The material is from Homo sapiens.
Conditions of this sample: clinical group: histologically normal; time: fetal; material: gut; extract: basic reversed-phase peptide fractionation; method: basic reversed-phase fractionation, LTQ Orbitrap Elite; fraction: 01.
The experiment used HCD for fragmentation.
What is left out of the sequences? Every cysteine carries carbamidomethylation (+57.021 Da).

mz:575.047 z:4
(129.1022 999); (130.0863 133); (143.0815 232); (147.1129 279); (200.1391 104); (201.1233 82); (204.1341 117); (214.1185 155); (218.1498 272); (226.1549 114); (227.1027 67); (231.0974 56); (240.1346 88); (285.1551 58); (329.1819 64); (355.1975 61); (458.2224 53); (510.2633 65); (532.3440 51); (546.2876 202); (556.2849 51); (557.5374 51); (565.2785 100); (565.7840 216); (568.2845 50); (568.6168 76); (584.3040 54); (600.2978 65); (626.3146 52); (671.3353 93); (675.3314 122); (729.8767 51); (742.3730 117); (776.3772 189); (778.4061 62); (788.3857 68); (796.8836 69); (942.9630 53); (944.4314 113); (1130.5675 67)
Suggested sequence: AAAAKEEAPKAEPEKTEGAAEAK [confident, 99%]
Mods: none; Backbone bonds with an ion: 13 of 22; Protein match: Brain acid soluble protein 1 (BASP1, P80723)
Fragment assignments: y1-H2O = 129.10, y1-NH3 = 130.09, b2 = 143.08, y1 = 147.11, y2-H2O = 200.14, y2-NH3 = 201.12, b3 = 214.12, y2 = 218.15, internal PK = 226.15, internal EP = 227.10, internal TE = 231.10, b4 = 285.16, y3-H2O = 329.18, internal PEK = 355.20, internal AKEE = 458.22, y6 = 546.29, y11++ = 565.78, b12++ = 584.30, b7 = 671.34, y7 = 675.33, y14++ = 729.88, b8 = 742.37, y8 = 776.38, y15++ = 778.41, y18++ = 942.96, y11 = 1130.57